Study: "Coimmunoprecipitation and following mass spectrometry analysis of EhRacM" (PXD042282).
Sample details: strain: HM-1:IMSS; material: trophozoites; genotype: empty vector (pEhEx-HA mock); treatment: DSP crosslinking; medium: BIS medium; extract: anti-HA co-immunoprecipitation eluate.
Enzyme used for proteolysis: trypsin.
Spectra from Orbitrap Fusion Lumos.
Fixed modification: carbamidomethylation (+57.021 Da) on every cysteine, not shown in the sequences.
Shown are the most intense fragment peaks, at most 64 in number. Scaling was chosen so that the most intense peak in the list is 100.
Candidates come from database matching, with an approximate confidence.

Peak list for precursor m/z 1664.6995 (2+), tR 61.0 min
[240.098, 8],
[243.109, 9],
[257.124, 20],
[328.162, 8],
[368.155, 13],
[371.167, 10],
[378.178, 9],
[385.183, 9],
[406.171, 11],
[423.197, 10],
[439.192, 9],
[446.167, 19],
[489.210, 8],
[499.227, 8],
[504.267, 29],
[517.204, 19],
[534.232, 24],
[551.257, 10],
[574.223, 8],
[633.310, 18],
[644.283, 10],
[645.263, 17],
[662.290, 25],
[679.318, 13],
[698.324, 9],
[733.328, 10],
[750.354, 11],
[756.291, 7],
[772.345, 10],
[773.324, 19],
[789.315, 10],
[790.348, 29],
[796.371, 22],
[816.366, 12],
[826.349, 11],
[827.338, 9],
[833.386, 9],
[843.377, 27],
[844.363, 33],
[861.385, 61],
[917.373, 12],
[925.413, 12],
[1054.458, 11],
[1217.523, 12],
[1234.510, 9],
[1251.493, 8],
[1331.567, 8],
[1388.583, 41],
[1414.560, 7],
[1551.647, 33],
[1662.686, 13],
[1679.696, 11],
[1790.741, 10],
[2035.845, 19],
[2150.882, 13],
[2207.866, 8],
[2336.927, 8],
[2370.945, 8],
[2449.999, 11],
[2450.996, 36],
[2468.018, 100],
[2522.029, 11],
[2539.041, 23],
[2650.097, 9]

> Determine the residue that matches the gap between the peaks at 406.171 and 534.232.
Spacing 128.061 -> glutamine (Q), residue mass 128.059.

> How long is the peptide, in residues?
29 residues in total.

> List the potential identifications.
YGGGAQQQAPGYDNNQQYGNYEEYEKDEL
Conf.: 99%

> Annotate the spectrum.
y4: 504.27
y5 +E: 633.31
y6 +Y: 796.37
y7 +E: 925.41
y8 +E: 1054.46
y9 +Y: 1217.52
y10 +N: 1331.57
y11 +G: 1388.58
y12 +Y: 1551.65
y13 +Q: 1679.70
y16 +NNQ: 2035.85
y17 +D: 2150.88
y19 +GY: 2370.95
y20 +P: 2468.02
y20²⁺: 1234.51
y21 +A: 2539.04
b5: 406.17
b6 +Q: 534.23
b7 +Q: 662.29
b8 +Q: 790.35
b9 +A: 861.39
y13-NH3: 1662.69
y14-NH3: 1790.74
y20-H2O: 2450.00
y20-NH3: 2451.00
y21-NH3: 2522.03
y22-NH3: 2650.10
b6-NH3: 517.20
b7-H2O: 644.28
b7-NH3: 645.26
b8-H2O: 772.35
b8-NH3: 773.32
b9-H2O: 843.38
b9-NH3: 844.36
a5: 378.18
a9: 833.39
internal NQ: 243.11
internal QQ: 257.12
internal AQQ: 328.16
internal NQQ: 371.17
internal QQQ: 385.18

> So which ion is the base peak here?
What appears at m/z 2468.018 is y20, namely the last 20 residues (PGYDNNQQYGNYEEYEKDEL), charge 1+.